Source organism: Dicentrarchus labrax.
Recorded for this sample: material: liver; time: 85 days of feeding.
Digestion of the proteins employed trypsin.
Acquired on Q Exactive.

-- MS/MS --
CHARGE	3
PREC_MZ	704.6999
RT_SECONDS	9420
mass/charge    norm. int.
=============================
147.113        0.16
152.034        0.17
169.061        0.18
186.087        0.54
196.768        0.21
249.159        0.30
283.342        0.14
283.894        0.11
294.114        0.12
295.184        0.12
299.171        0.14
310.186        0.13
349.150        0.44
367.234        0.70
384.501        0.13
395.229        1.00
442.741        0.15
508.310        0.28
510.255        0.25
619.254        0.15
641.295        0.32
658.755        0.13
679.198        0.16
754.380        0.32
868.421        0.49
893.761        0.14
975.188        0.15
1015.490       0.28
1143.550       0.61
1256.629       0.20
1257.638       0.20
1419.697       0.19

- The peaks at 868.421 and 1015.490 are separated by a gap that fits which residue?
  The gap comes to 147.069. The residue that fits is phenylalanine (F), residue mass 147.068.

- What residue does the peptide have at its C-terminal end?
  That is lysine (K).

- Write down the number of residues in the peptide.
  Its length is 19 residues.

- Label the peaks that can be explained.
  147.113 [y1]; 510.255 [y4]; 641.295 [y5]; 754.380 [y6]; 868.421 [y7]; 1015.490 [y8]; 1143.550 [y10]; 1256.629 [y11]; 1419.697 [y12]; 169.061 [b2]; 395.229 [b4]; 508.310 [b5]; 152.034 [b2-NH3]; 367.234 [a4]; 186.087 [int. GQ]; 299.171 [int. LGQ]; 349.150 [int. GQY]; 1257.638 [y11 M+1]

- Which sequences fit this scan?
  [Gln->pyro-Glu]-QGILLGQYLGAFNLMDTFK, probability 99%

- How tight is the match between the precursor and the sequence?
  Error +0.8 ppm vs. calculated m/z 704.6993.

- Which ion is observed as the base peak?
  Peak m/z 395.229 -> b4: the first 4 residues (QGIL), charge 1+.

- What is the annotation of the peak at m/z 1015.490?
  The peak at m/z 1015.490 is the ion y8, which here means the last 8 residues (FNLMDTFK), charge 1+.